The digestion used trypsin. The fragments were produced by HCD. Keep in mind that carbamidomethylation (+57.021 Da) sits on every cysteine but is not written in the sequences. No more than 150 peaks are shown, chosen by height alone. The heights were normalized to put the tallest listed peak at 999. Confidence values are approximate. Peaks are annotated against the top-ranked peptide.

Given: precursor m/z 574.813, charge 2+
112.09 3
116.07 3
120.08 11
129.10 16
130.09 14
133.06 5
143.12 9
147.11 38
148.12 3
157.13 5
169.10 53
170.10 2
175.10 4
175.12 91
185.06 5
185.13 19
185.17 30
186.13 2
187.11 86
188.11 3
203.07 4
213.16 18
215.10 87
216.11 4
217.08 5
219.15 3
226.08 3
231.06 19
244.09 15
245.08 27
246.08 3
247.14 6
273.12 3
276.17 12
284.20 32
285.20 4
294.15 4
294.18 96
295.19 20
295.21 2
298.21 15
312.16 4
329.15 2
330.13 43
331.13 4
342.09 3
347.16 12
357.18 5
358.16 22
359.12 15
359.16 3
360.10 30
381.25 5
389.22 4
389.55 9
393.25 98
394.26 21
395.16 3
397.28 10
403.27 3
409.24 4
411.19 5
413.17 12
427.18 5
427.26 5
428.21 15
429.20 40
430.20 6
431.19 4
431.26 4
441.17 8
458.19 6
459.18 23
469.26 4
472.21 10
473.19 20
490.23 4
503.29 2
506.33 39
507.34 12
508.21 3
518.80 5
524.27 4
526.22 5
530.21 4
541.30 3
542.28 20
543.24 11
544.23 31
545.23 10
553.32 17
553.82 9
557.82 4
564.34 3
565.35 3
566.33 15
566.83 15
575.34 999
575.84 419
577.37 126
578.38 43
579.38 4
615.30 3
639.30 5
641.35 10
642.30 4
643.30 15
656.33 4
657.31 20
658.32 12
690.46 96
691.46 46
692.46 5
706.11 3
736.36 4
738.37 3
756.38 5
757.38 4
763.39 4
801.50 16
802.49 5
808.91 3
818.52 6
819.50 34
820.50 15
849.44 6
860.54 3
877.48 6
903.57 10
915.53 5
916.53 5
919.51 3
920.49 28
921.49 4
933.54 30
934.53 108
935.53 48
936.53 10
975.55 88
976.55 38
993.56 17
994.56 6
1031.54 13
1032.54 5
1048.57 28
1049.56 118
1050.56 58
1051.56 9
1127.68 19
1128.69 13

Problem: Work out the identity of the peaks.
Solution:
147.11  y1
294.18  y2
393.25  y3
506.33  y4
577.37  y5
690.46  y6
819.50  y7
934.53  y8
1049.56  y9
215.10  b2
330.13  b3
459.18  b4
643.30  b6
756.38  b7
129.10  y1-H2O
130.09  y1-NH3
276.17  y2-H2O
1031.54  y9-H2O
441.17  b4-H2O
738.37  b7-H2O
187.11  a2
615.30  a6
157.13  int IA-CO
185.13  int IA
185.17  int IV-CO
203.07  int DD-CO
213.16  int IV
217.08  int DQ[Deamidated]-CO
219.15  int VF-CO
231.06  int DD
245.08  int DQ[Deamidated]
247.14  int VF
284.20  int AIV
298.21  int IAI
358.16  int DQ[Deamidated]I
360.10  int DDQ[Deamidated]
397.28  int IAIV
427.26  int Q[Deamidated]IAI
429.20  int DQ[Deamidated]IA
431.26  int AIVF
473.19  int DDQ[Deamidated]I
120.08  F immonium
148.12  y1+i
186.13  int IA+i
188.11  a2+i
216.11  b2+i
246.08  int DQ[Deamidated]+i
285.20  int AIV+i
295.19  y2+i
331.13  b3+i
394.26  y3+i
430.20  int DQ[Deamidated]IA+i
507.34  y4+i
578.38  y5+i
579.38  y5+2i
691.46  y6+i
692.46  y6+2i
757.38  b7+i
820.50  y7+i
935.53  y8+i
936.53  y8+2i
1032.54  y9-H2O+i
1050.56  y9+i
1051.56  y9+2i

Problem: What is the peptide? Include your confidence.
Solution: {"VDDQ[Deamidated]IAIVFK": "99%"}

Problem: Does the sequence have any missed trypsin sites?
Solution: No missed sites.

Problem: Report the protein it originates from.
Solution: Serine/threonine-protein phosphatase 2A activator (PTPA, Q15257), residues 209 to 218.

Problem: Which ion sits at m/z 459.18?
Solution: m/z 459.18 is b4: the first 4 residues (VDDQ), charge 1+.

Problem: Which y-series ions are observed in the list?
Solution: y1, y2, y3, y4, y5, y6, y7, y8 and y9.